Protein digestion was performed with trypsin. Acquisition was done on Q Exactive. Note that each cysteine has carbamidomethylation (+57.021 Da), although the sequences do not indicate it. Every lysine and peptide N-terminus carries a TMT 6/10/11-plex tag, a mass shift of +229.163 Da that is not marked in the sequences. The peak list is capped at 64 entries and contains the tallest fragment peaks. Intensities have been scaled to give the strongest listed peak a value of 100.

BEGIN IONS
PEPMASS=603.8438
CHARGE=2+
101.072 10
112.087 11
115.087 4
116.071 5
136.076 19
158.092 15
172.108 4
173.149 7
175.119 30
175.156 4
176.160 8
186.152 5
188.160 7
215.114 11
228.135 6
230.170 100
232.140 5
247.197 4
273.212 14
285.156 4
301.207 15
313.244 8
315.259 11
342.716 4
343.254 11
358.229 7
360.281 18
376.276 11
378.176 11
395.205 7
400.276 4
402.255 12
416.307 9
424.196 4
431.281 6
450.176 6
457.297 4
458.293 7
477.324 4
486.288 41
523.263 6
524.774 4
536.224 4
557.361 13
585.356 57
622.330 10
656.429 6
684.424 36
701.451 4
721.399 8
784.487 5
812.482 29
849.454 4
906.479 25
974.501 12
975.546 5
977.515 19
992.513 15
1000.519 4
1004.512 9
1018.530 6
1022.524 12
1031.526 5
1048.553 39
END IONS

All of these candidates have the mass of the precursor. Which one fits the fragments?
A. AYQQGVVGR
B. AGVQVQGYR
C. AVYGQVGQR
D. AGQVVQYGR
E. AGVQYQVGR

Select D (AGQVVQYGR). Ion matches (b and y): 5 for A, 12 for B, 4 for C, 15 for D and 10 for E.

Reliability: 99%
Peak identities:
m/z 101.072: imm. Q
m/z 112.087: imm. R-NH3
m/z 136.076: imm. Y
m/z 158.092: y1-NH3
m/z 175.119: y1
m/z 215.114: y2-NH3
m/z 228.135: internal-QV
m/z 230.170: tag ion
m/z 232.140: y2
m/z 273.212: a1
m/z 285.156: internal-GQV
m/z 301.207: b1
m/z 358.229: b2
m/z 378.176: y3-NH3
m/z 395.205: y3
m/z 458.293: a3
m/z 486.288: b3
m/z 523.263: y4
m/z 557.361: a4
m/z 585.356: b4
m/z 622.330: y5
m/z 656.429: a5
m/z 684.424: b5
m/z 721.399: y6
m/z 784.487: a6
m/z 812.482: b6
m/z 849.454: y7
m/z 906.479: y8
m/z 975.546: b7